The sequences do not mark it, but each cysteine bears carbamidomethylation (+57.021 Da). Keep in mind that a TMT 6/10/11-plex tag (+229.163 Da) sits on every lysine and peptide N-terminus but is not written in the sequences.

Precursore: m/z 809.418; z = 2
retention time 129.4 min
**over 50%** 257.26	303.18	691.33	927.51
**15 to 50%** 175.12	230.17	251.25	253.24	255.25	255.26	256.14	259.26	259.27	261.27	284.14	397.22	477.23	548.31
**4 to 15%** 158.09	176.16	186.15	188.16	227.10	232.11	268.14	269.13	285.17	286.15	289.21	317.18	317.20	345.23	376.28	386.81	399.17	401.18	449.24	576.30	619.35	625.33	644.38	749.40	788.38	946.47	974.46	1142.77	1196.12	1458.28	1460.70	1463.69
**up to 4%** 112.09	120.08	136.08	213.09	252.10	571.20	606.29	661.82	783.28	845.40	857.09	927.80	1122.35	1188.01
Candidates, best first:
1. SCVDPWLLDQR (secure)
Mods: only the fixed ones | Formula: C68[13C]4H113N18[15N]O21S | Calculated monoisotopic mass: 1616.8184 Da | Matched intensity: 48% | Bonds covered: 8 of 10 | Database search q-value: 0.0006 | Taxon: Mytilus galloprovincialis | Neutral mass: 1616.821 Da | Stretches of unproven order: L7-D9
Fragment matches: 112.09 [imm(R-NH3)]; 158.09 [y1-NH3]; 175.12 [y1]; 230.17 [tag ion]; 285.17 [y2-H2O]; 286.15 [y2-NH3]; 289.21 [a1]; 303.18 [y2]; 317.20 [b1]; 397.22 [PWL internal]; 399.17 [DPW internal]; 401.18 [y3-NH3]; 449.24 [a2]; 477.23 [b2]; 548.31 [a3]; 576.30 [b3]; 625.33 [PWLLD internal]; 644.38 [y5]; 691.33 [b4]; 788.38 [b5]; 927.51 [y7]; 946.47 [a6]; 974.46 [b6]

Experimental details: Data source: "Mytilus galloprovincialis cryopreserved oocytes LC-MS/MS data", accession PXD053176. The sample is from Mytilus galloprovincialis. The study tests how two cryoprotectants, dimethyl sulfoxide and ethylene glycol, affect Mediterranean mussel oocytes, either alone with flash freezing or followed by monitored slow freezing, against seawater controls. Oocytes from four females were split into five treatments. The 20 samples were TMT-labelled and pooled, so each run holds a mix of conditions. Protein extraction, acetone precipitation, TCEP reduction, iodoacetamide alkylation, trypsin digestion, TMT10plex labelling, multiplexing and pre-fractionation into 8 fractions; LC-ESI-MS/MS on an LTQ Orbitrap Elite. Sample details: material: oocytes; multiplexed conditions: seawater control, DMSO 1.5 M, ethylene glycol 1.5 M, each cryoprotectant with flash freezing or monitored slow freezing; fraction: 4. Proteolysis was carried out with trypsin. The spectra were recorded on LTQ Orbitrap Elite.